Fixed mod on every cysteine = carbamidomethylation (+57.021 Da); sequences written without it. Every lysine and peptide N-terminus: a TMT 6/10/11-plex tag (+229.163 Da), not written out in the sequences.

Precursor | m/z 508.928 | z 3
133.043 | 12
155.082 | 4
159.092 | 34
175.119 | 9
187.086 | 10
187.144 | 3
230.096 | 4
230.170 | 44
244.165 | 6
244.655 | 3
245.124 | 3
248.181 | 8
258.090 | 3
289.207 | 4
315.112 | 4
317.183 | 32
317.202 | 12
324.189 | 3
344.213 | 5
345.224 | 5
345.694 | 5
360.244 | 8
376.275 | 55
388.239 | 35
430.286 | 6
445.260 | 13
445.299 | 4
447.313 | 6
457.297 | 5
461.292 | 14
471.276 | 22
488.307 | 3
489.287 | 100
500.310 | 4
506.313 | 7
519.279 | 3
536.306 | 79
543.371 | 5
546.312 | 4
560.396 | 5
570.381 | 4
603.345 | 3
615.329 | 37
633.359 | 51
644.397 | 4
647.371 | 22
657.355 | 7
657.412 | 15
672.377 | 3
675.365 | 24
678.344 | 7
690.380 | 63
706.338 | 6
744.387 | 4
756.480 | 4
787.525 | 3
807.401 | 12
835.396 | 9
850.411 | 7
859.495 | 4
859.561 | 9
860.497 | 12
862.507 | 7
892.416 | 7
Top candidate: SATWCGPCK (near certain, 99%)
Monoisotopic mass: 1523.7631 Da; Cleavages seen: 8 of 8; Protein match: Thioredoxin (Txn, P10639); Location: 28-36; Species: Mus musculus; Measured neutral mass: 1523.762 Da; Specificity: one end was not made by the enzyme; Order not shown by the fragments: none
Assignments:
- 133.043: immonium C(cam)
- 155.082: int GP
- 159.092: immonium W
- 230.096: int PC-CO
- 230.170: tag ion
- 258.090: int PC
- 289.207: a1
- 315.112: int CGP
- 317.183: y3++
- 317.202: b1
- 345.694: y4++
- 360.244: a2
- 376.275: y1
- 388.239: b2
- 461.292: a3
- 471.276: b3-H2O
- 489.287: b3
- 519.279: y2-NH3
- 536.306: y2
- 633.359: y3
- 647.371: a4
- 657.355: b4-H2O
- 675.365: b4
- 690.380: y4
- 807.401: a5
- 835.396: b5
- 850.411: y5
- 892.416: b6

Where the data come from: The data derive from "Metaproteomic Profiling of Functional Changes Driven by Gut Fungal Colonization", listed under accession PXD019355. The specimen is from Mus musculus. Gnotobiotic mice were colonized with a bacterial consortium, a fungal consortium, both, or kept germ-free to study how gut fungi change the host proteome. Jejunal tissue was analysed with TMT 6-plex labelling, with several samples mixed in each run. Experimental condition: material: jejunal tissue. Enzyme: trypsin. Spectra from Orbitrap Fusion Lumos, fragmentation method HCD.